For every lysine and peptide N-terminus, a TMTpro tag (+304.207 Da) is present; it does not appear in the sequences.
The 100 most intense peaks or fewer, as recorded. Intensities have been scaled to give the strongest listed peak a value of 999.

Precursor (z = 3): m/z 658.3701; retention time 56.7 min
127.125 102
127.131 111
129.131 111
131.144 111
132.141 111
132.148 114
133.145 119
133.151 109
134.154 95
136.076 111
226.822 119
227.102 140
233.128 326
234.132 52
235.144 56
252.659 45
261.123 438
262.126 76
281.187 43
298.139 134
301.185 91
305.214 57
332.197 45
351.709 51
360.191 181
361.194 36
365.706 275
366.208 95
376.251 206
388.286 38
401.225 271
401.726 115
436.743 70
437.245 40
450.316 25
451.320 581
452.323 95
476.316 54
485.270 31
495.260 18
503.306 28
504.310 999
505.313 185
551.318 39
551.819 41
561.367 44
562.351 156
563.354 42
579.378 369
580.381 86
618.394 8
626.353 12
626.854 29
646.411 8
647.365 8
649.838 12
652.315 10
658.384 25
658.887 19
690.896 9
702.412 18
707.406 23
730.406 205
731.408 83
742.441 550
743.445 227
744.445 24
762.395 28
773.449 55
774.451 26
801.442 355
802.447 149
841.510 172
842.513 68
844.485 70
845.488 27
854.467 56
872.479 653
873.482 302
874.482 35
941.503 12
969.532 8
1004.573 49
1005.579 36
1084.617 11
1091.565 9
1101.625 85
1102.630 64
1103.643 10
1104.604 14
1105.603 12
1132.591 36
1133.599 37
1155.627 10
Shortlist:
1. AQPEAAPYVYQK (prob. 0.99)
Molecular formula: C79[13C]14H143N17[15N]4O25
Monoisotopic mass: 1972.0915 Da
Precursor error: -1.5 ppm
Explained intensity: 84%
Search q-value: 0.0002
From protein: Adventurous gliding motility protein U (agmU, Q6MMZ1)
Taxon: Bdellovibrio bacteriovorus
Assigned peaks:
* 451.32 = y1
* 579.38 = y2
* 742.44 = y3
* 841.51 = y4
* 1004.57 = y5
* 1101.63 = y6
* 551.32 = y6^2+
* 376.25 = b1
* 504.31 = b2
* 730.41 = b4
* 801.44 = b5
* 872.48 = b6
* 969.53 = b7
* 1132.59 = b8
* 561.37 = y2-H2O
* 562.35 = y2-NH3
* 1155.63 = y7-NH3
* 854.47 = b6-H2O
* 476.32 = a2
* 702.41 = a4
* 773.45 = a5
* 844.49 = a6
* 1104.60 = a8
* 227.10 = internal-PE
* 233.13 = internal-PY-CO
* 261.12 = internal-PY
* 298.14 = internal-PEA
* 360.19 = internal-PYV
* 136.08 = imm(Y)
* 305.21 = cleaved tag
* 127.13 = reporter
* 127.13 = reporter
* 129.13 = reporter
* 131.14 = reporter
* 132.14 = reporter
* 132.15 = reporter
* 133.15 = reporter
* 133.15 = reporter
* 134.15 = reporter
* 234.13 = internal-PY-CO isotope
* 262.13 = internal-PY isotope
* 361.19 = internal-PYV isotope
* 452.32 = y1 isotope
* 505.31 = b2 isotope
* 551.82 = y6^2+ isotope
* 563.35 = y2-NH3 isotope
* 580.38 = y2 isotope
* 731.41 = b4 isotope
* 743.45 = y3 isotope
* 744.45 = y3 2nd isotope
* 774.45 = a5 isotope
* 802.45 = b5 isotope
* 842.51 = y4 isotope
* 845.49 = a6 isotope
* 873.48 = b6 isotope
* 874.48 = b6 2nd isotope
* 1005.58 = y5 isotope
* 1102.63 = y6 isotope
* 1105.60 = a8 isotope
* 1133.60 = b8 isotope

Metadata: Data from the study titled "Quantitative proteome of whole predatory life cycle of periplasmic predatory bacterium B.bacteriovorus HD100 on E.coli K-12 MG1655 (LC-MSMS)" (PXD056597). Sample origin: Bdellovibrio bacteriovorus HD100. The sample: strain: HD100 and K-12 MG1655; material: cell pellet; genotype: wild type; medium: Ca/HEPES buffer. enzyme=trypsin. Data acquired on Orbitrap Fusion Lumos.